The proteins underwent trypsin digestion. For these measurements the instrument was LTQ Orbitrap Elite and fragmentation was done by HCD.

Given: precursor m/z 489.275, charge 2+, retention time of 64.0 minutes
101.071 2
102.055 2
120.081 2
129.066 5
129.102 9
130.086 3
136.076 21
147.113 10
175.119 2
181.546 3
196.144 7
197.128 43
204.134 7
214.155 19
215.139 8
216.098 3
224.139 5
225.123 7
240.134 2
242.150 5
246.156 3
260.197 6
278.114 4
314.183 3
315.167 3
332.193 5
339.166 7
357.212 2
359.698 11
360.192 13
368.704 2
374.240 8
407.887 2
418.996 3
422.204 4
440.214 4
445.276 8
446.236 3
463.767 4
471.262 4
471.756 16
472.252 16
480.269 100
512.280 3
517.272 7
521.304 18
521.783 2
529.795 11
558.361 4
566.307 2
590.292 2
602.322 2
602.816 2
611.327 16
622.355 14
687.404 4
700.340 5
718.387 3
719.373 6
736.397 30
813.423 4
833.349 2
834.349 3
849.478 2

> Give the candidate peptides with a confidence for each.
QINTFNLK (prob. 99%)

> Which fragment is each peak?
101.071 -> a(1) | 120.081 -> Imm-F | 129.102 -> y(1)-H2O | 130.086 -> y(1)-NH3 | 147.113 -> y(1) | 214.155 -> a(2) | 216.098 -> internal-NT | 224.139 -> b(2)-H2O | 225.123 -> b(2)-NH3 | 242.150 -> b(2) | 260.197 -> y(2) | 339.166 -> b(3)-NH3 | 357.212 -> y(3)-NH3 | 359.698 -> y(6)-H2O++ | 360.192 -> y(6)-NH3++ | 368.704 -> y(6)++ | 374.240 -> y(3) | 440.214 -> b(4)-NH3 | 480.269 -> p-H2O++ | 521.304 -> y(4) | 622.355 -> y(5) | 700.340 -> b(6)-H2O | 718.387 -> y(6)-H2O | 719.373 -> y(6)-NH3 | 736.397 -> y(6) | 813.423 -> b(7)-H2O | 849.478 -> y(7)

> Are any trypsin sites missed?
The peptide contains none.

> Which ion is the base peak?
The ion p-H2O++ accounts for m/z 480.269: the whole peptide after loss of water.

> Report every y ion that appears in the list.
y1, y2, y3, y4, y5, y6 and y7.

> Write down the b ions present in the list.
b2.